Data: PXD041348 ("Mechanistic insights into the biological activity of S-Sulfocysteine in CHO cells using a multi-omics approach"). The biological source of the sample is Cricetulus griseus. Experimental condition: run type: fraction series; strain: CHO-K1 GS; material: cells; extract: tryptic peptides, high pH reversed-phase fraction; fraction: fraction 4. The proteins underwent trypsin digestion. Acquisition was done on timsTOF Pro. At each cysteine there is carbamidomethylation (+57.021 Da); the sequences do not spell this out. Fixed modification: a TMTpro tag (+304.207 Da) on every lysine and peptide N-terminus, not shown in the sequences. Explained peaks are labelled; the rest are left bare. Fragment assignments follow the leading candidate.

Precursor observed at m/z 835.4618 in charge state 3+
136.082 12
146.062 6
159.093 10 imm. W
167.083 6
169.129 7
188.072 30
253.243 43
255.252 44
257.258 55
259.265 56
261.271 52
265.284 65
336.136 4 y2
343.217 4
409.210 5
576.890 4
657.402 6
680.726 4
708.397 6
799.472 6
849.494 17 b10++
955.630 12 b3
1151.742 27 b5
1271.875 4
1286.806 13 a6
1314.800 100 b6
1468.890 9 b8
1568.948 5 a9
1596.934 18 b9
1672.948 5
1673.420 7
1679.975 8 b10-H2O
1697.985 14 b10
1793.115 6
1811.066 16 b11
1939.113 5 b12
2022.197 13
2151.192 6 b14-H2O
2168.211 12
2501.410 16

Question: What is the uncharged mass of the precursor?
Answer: The m/z less the proton mass (1.00728), all multiplied by 3, is 2503.364 Da.

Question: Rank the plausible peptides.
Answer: FAKPVYPGQTLQTEMW (fairly high, 90%)

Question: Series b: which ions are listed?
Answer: b3, b5, b6, b8, b9, b10, b11 and b12.

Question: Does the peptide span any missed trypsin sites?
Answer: No, none.

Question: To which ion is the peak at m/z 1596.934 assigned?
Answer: The annotation at m/z 1596.934 is b9, which stands for the first 9 residues (FAKPVYPGQ), charge 1+.

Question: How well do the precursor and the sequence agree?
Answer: By calculation the m/z is 835.4550, which means an error of +8.2 ppm.